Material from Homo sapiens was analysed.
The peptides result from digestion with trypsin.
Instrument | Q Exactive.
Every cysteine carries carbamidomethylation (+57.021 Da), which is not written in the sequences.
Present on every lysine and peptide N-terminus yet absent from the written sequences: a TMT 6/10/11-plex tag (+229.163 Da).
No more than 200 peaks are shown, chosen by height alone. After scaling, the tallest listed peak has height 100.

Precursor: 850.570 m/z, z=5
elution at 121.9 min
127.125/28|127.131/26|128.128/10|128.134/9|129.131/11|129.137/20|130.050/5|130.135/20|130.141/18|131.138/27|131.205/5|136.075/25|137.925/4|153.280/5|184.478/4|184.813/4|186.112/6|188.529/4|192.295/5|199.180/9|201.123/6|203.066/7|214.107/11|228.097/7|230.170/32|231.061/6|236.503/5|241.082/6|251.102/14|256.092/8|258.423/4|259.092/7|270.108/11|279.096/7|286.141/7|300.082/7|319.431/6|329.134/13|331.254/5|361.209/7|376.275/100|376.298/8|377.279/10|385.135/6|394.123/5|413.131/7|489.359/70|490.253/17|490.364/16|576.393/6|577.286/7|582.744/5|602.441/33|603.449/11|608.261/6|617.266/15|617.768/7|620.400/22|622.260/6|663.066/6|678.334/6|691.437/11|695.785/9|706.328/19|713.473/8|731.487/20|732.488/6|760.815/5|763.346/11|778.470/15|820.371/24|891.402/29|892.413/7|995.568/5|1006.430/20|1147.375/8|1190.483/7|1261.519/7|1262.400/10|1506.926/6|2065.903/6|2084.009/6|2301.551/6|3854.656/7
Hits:
1. MESEGGADDS[Phospho]AEEGDLLDDDDNEDRGDDQLELIK | highly likely, 90%
Elemental formula: C162[13C]8H269N42[15N]2O78PS; Species: Homo sapiens
Fragment annotation:
y1 376.275
y2 489.359
y3 602.441
y4 731.487
b1 361.209
b2 490.253
b3 577.286
b4 706.328
b5 763.346
b6 820.371
b7 891.402
b8 1006.430
y4-H2O 713.473
b10-H3PO4 1190.483
b11-H3PO4 1261.519
a4 678.334
int DD-CO 203.066
int DD 231.061
int EE-H2O 241.082
int EE 259.092
int GDL 286.141
intact tag 230.170
tag reporter 127.125
tag reporter 127.131
tag reporter 128.128
tag reporter 128.134
tag reporter 129.131
tag reporter 129.137
tag reporter 130.135
tag reporter 130.141
tag reporter 131.138
y1 13C 377.279
y2 13C 490.364
y3 13C 603.449
y4 13C 732.488
b7 13C 892.413